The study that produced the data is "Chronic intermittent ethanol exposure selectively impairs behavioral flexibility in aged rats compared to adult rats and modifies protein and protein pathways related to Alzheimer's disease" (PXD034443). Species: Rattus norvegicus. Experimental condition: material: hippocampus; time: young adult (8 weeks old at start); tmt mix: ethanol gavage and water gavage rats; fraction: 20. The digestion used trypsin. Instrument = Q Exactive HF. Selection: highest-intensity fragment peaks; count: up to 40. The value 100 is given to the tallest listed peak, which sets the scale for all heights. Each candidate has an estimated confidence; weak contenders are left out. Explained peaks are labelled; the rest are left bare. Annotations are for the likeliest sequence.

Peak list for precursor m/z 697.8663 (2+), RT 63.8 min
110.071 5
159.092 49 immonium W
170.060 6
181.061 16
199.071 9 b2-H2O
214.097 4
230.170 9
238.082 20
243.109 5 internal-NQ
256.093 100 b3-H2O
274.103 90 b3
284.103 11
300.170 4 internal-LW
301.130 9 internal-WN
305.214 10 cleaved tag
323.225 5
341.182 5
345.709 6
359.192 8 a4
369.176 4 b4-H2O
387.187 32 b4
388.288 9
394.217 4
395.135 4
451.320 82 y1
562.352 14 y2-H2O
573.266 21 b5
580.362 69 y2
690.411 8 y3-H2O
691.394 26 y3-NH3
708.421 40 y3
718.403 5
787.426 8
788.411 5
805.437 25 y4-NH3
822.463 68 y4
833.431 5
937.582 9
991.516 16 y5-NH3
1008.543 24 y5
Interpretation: [+42.0106]-SSGLWNQEK[+304.2071] - 0.99
Molecular formula: C55[13C]7H96N14[15N]2O20 | Calculated mass: 1393.7162 Da | Precursor error: +1.3 ppm | Explained intensity: 84% | Cleavages seen: 6 of 8 | Source protein: Ubiquitin carboxyl-terminal hydrolase CYLD (Cyld, Q66H62) | Organism: Rattus norvegicus | Residues the ladder does not order: S1-G3